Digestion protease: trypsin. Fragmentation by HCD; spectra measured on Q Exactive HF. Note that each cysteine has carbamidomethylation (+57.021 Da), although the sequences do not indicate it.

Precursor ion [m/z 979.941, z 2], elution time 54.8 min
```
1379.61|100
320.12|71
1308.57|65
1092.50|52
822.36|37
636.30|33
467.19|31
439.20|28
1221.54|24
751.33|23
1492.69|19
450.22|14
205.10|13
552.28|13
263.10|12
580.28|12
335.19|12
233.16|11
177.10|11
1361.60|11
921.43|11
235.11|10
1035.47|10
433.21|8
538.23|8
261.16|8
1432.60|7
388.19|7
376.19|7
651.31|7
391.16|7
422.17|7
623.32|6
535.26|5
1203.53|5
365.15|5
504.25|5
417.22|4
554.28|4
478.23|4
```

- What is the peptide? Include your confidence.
  GFDFIASEGNVADWDSTK (secure, 99%)

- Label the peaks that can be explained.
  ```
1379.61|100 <y13>
320.12|71 <b3>
1308.57|65 <y12>
1092.50|52 <y10>
822.36|37 <y7>
636.30|33 <y5>
467.19|31 <b4>
439.20|28 <a4>
1221.54|24 <y11>
751.33|23 <y6>
1492.69|19 <y14>
450.22|14 <y4>
205.10|13 <b2>
552.28|13 <a5>
263.10|12 <int(FD)>
580.28|12 <b5>
335.19|12 <y3>
233.16|11 <int(FI-28)>
177.10|11 <a2>
1361.60|11 <y13-18>
921.43|11 <y8>
235.11|10 <int(FD-28)>
1035.47|10 <y9>
433.21|8 <unknown>
538.23|8 <unknown>
261.16|8 <int(FI)>
1432.60|7 <unknown>
388.19|7 <unknown>
376.19|7 <int(DFI)>
651.31|7 <b6>
391.16|7 <unknown>
422.17|7 <unknown>
623.32|6 <a6>
535.26|5 <unknown>
1203.53|5 <y11-18>
365.15|5 <unknown>
504.25|5 <unknown>
417.22|4 <unknown>
554.28|4 <unknown>
478.23|4 <unknown>
```

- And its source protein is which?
  Acetoacetyl-CoA reductase (phaB, P14697), residues 52 to 69.

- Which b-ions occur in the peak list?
  b2, b3, b4, b5 and b6.

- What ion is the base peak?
  m/z 1379.61 is y13: the last 13 residues (ASEGNVADWDSTK), charge 1+.

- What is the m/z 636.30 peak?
  m/z: 636.30 | Ion: y5 | Description: the last 5 residues (WDSTK), charge 1+